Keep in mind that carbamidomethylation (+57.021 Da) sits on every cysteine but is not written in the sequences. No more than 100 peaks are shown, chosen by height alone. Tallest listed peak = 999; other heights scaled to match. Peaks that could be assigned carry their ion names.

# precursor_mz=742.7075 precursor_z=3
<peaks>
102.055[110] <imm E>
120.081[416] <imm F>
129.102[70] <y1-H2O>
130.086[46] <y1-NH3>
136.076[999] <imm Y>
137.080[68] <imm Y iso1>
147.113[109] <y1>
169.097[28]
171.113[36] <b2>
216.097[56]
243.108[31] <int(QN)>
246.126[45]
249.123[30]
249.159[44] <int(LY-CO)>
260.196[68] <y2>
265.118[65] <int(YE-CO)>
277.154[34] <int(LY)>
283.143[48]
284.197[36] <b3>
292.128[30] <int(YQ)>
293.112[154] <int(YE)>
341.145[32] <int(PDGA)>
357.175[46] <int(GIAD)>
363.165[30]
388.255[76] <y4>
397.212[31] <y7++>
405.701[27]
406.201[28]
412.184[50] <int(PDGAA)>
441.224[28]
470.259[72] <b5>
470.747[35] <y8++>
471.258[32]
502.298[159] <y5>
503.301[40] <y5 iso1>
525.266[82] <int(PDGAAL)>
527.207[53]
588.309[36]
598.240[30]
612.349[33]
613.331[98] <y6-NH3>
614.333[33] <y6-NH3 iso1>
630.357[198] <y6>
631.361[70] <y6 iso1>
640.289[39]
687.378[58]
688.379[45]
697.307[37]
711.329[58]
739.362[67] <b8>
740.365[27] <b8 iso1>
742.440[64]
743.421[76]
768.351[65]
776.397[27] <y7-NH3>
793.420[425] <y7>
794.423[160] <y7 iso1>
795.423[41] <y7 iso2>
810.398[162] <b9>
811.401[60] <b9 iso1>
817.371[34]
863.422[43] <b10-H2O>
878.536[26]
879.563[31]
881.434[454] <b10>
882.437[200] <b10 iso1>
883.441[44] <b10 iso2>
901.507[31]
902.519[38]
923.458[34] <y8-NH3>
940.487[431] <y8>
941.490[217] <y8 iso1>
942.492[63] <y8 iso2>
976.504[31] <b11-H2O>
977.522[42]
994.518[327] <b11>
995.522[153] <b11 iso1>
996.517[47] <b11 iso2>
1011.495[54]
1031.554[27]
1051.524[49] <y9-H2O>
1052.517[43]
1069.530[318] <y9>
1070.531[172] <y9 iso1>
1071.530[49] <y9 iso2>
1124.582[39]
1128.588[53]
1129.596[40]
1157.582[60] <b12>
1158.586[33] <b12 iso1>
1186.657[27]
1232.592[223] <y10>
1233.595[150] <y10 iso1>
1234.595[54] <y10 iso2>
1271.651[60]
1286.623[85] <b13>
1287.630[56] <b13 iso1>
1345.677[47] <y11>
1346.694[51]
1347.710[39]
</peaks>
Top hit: IGIADPDGAALYEFYQNGALK
How sure: very strong, 99%
Next best: n/a
PTMs: none
Share of listed intensity explained: 83%
Cleavages seen: 15 of 20
Order not fixed by the main ion series: I1-G2, A4-D5, P6-G8, G18-A19
Apparently also in the isolation window: PIKIPDTLPAFETLVQEGVR (3+, m/z 741.75): 588.309 y5; 687.378 y6; 878.536 b8; 901.507 y8

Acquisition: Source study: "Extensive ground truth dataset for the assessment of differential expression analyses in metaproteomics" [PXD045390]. The digest was prepared with trypsin. Instrument: Orbitrap Exploris 480 (fragmentation by HCD).